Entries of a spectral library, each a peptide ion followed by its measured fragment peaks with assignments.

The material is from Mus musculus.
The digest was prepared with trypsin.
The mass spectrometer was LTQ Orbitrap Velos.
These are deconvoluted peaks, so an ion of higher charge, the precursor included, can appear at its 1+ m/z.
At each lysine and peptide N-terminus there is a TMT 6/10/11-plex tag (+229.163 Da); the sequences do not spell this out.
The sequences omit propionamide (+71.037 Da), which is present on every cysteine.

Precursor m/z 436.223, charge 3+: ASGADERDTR
102.055 4 immonium E
112.087 4 immonium R-NH3
115.087 3
175.119 11 y1
230.171 7 whole tag
232.142 2
259.140 3 y2-NH3
269.124 2
272.135 2 int RD
273.213 3 a1
276.167 100 y2
286.151 2 int ER
300.144 3
301.207 5 b1
308.657 2
316.660 4
329.194 4
329.668 11 y5-H2O++
330.164 5 y5-NH3++
388.240 3 b2
401.179 26 int DER
445.262 18 b3
488.308 3
517.299 2
530.270 5 y4-NH3
539.252 3
547.296 6 y4
559.341 7
566.779 2 b9++
630.313 2
631.327 98 b5
645.333 2
654.154 2
659.313 3 y5-NH3
676.338 93 y5
714.228 2
723.943 2
760.359 3
774.349 4
790.571 2
810.398 2
836.250 2
858.204 2
862.339 2
864.771 2
873.375 4
874.373 7
879.307 2
890.959 2
914.111 2
916.476 2 b7
947.377 2
952.219 2
959.511 10
965.768 2
1006.456 2 y9
1031.497 43 b8
1064.350 3
1148.535 29
1149.156 3
1178.532 2
1202.150 2
1262.630 2
1306.658 81 precursor
P(correct): 99%

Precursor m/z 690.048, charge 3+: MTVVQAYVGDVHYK
104.628 6
110.072 31 immonium H
133.638 7
135.565 6
136.077 49 immonium Y
157.916 6
160.156 7
174.802 6
185.601 6
230.172 9 whole tag
240.791 7
251.876 8
272.129 9
330.706 12
338.705 46 y3++
376.277 34 y1
387.564 7
388.241 21 y4++
394.732 27
397.515 6
463.169 7
511.785 14
539.345 64 y2
561.338 20 b3
583.192 7
605.826 8
644.721 6
660.398 32 b4
676.401 57 y3
721.051 9
765.398 10 b12++
788.455 22 b5
859.496 87 b6
930.427 6
947.517 77 y6
957.002 10
957.520 11
995.868 6
1022.564 33 b7
1046.579 10 y7
1121.613 12 b8
1243.154 7
1245.430 8
1293.681 22 b10
1392.757 15 b11
2068.145 100 precursor
P(correct): 99%

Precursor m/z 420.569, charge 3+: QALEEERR
102.056 6 immonium E
112.088 3 immonium R-NH3
157.135 3
173.094 2
174.778 1
175.121 7 y1
192.802 1
220.152 3
230.173 1 whole tag
244.531 1
295.160 6 y4++
317.345 1
331.220 8 y2
331.224 7
358.233 4 b1
366.826 1
400.280 9
411.236 2
414.902 2 precursor-NH3+++
429.271 12 b2
460.267 11 y3
529.303 2
542.355 4 b3
543.294 2 b7++
572.288 3 y4-NH3
671.394 5 b4
701.325 5 y5-NH3
715.018 1
800.449 5 b5
929.472 3 b6
1102.582 19
1259.703 100 precursor
P(correct): 99%

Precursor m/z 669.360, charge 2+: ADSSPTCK
103.371 1
109.023 1
111.242 1
118.612 1
139.498 1
161.253 1
175.120 1
176.160 2
177.201 1
188.160 2
204.424 1
208.938 1
224.925 1
230.171 30 whole tag
245.091 1
273.214 4 a1
301.210 5 b1
376.276 7 y1
377.385 1
390.716 8
401.147 1
416.235 20 b2
450.780 1
475.273 2 a3
478.156 1
503.268 8 b3
550.324 5 y2
559.802 2
562.305 6 a4
572.292 2 b4-H2O
579.638 1
590.301 15 b4
623.850 1
647.349 3
660.357 3 precursor-H2O++
674.451 1
694.318 1
700.805 2
716.876 1
748.427 22 y4
788.410 2 b6
835.458 5 y5
872.261 1
922.489 15 y6
934.459 2 a7
962.443 2 b7
980.455 2
1023.377 1
1037.526 3 y7
1038.497 2
1108.551 4
1162.580 1
1179.591 87
1189.407 1
1337.718 100 precursor
P(correct): 99%